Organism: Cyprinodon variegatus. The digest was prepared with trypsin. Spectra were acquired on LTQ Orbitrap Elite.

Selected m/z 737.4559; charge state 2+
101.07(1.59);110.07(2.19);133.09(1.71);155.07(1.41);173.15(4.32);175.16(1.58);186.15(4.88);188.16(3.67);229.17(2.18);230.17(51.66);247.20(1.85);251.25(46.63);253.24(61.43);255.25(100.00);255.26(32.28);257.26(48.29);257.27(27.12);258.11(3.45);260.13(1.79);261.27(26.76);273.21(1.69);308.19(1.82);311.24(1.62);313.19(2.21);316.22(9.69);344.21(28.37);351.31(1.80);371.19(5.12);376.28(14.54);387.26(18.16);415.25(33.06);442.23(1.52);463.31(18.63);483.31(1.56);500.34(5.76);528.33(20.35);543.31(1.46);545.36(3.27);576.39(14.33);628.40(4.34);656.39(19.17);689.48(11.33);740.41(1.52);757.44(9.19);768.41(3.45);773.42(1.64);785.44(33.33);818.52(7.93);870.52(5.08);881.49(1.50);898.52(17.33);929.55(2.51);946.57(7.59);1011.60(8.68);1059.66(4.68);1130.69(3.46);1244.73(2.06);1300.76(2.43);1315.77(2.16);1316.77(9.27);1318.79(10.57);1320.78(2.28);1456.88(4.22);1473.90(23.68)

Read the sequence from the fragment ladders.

With a charge of 2+, the precursor at m/z 737.4559 amounts to 1472.897 Da as a neutral molecule.

y ladder from the C-terminus, baseline water + proton = 19.018:
y1 376.28: +357.26 = K(+229.16)
y2 463.31: +87.03 = S
y3 576.39: +113.08 = L/I
y4 689.48: +113.09 = L/I
y5 818.52: +129.04 = E
y6 946.57: +128.05 = Q
y7 1059.66: +113.09 = L/I
y8 1130.69: +71.03 = A
Beyond the last y ion, up to the whole peptide (MH+): 343.21 = N with the terminal +229.16

b series | from N-terminus | start H+ (1.007):
b1 344.21: +343.20 = N with the terminal +229.16
b2 415.25: +71.04 = A
b3 528.33: +113.08 = L/I
b4 656.39: +128.06 = Q
b5 785.44: +129.05 = E
b6 898.52: +113.08 = L/I
b7 1011.60: +113.08 = L/I
Taking water and the last b ion from MH+ leaves 444.29 = a gap that may be K(+229.16) + S (this step gives no order)

The spectrum matches [TMT6plex]-NALQELLSK[TMT6plex], whose calculated mass is 1472.897 Da. Telling L from I takes more than these masses.

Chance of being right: 0.99
Assigned peaks:
Q immonium: 101.07
cleaved tag: 230.17
int(ALQ): 313.19
a1: 316.22
b1: 344.21
int(LQE): 371.19
y1: 376.28
a2: 387.26
b2: 415.25
int(ALQE): 442.23
y2: 463.31
a3: 500.34
b3: 528.33
y3: 576.39
a4: 628.40
b4: 656.39
y4: 689.48
a5: 757.44
b5-NH3: 768.41
b5: 785.44
y5: 818.52
a6: 870.52
b6-NH3: 881.49
b6: 898.52
y6-NH3: 929.55
y6: 946.57
b7: 1011.60
y7: 1059.66
y8: 1130.69
parent: 1473.90